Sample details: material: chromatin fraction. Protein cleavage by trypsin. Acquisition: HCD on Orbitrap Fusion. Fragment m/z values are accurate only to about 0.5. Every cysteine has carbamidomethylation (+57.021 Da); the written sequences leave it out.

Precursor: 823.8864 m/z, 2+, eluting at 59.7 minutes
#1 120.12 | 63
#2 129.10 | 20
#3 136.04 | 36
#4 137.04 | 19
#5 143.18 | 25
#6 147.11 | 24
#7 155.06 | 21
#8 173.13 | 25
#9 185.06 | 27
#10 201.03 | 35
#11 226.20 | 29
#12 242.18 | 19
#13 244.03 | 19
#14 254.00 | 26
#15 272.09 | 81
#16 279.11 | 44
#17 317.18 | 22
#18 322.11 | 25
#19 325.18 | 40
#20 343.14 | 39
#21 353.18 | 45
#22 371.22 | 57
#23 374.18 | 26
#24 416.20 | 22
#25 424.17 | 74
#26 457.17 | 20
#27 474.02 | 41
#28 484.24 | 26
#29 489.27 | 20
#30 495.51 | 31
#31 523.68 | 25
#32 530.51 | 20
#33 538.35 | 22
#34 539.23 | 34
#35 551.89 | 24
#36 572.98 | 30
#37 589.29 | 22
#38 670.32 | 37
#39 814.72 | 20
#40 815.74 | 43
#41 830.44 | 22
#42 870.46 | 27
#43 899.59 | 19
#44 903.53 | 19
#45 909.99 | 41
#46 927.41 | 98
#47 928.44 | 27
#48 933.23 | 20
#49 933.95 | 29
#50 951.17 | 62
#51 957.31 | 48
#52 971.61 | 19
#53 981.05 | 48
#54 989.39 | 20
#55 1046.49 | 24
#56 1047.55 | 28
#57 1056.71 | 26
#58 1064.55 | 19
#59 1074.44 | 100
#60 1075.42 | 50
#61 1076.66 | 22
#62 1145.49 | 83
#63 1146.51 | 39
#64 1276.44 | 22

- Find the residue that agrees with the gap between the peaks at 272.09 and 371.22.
  The step is 99.13; valine (V) has residue mass 99.07 and matches it.

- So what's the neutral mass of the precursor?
  1645.758 Da; that is (m/z − 1.00728) times 2.

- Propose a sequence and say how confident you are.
  EAAVMAFGSIMDGPDK[Label:13C(6)15N(2)]
Certainty: 0.99
Alternative assignments: n/a

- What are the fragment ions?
  120.12 → immonium F
155.06 → y1
173.13 → a2
201.03 → b2
244.03 → a3
254.00 → b3-H2O
272.09 → b3
343.14 → a4
353.18 → b4-H2O
371.22 → b4
424.17 → y4
484.24 → b5-H2O
539.23 → y5
670.32 → y6
814.72 → parent-H2O++
870.46 → y8
927.41 → y9
928.44 → y9 isotope
1074.44 → y10
1075.42 → y10 isotope
1145.49 → y11
1146.51 → y11 isotope
1276.44 → y12

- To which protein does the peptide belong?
  Importin subunit beta-1 (KAP95, Q06142), residues 387 to 402.

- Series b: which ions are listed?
  b2, b3 and b4.

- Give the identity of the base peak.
  m/z 1074.44 is y10: the last 10 residues (FGSIMDGPDK), charge 1+.